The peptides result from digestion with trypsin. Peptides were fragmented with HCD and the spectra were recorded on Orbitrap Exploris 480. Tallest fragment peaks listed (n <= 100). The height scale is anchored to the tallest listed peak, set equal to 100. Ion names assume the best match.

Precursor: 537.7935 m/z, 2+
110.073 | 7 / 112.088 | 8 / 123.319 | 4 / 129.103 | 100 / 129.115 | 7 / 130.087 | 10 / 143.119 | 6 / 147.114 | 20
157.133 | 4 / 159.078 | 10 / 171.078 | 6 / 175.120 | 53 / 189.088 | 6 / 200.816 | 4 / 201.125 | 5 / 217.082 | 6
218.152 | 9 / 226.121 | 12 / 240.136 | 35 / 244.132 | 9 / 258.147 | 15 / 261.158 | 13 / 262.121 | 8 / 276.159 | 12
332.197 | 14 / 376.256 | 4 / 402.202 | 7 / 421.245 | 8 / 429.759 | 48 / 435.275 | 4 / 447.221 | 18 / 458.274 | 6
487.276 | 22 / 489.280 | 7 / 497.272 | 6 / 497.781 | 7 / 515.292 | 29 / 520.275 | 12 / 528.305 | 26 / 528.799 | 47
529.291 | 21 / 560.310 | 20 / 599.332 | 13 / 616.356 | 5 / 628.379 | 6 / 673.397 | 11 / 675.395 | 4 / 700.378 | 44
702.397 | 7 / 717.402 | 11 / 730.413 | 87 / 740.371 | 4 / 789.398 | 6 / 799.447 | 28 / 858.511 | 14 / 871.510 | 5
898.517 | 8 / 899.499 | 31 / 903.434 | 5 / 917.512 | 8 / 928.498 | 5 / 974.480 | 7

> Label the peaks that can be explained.
- y(1) +K, 147.114
- y(2) +A, 218.152
- y(3) +N, 332.197
- y(4) +D, 447.221
- y(5) +I, 560.310
- y(6) +L, 673.397
- y(7) +G, 730.413
- y(8) +K, 858.511
- y(8)++, 429.759
- y(9)++ +D, 487.276
- b(2) +TD, 217.082
- b(4) +KG, 402.202
- b(5) +L, 515.292
- b(5)++, 258.147
- b(6) +I, 628.379
- b(9) +DNA, 928.498
- y(1)-H2O, 129.103
- y(1)-NH3, 130.087
- y(2)-NH3, 201.125
- y(8)-NH3++, 421.245
- b(5)-H2O, 497.272
- a(2), 189.088
- prec-H2O++, 528.799
- prec-NH3++, 529.291

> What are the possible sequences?
TDKGLIDNAK
Match confidence: strong, 90%

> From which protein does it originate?
Multidrug transporter subunit MdtA (C3Y92_15490, A0A4P6HP78, Solidesulfovibrio carbinolicus), residues 179 to 188.

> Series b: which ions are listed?
b2, b4, b5, b6 and b9.

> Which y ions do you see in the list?
y1, y2, y3, y4, y5, y6, y7, y8 and y9.

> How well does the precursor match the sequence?
Referenced to the computed m/z of 537.7931, the error is +0.7 ppm.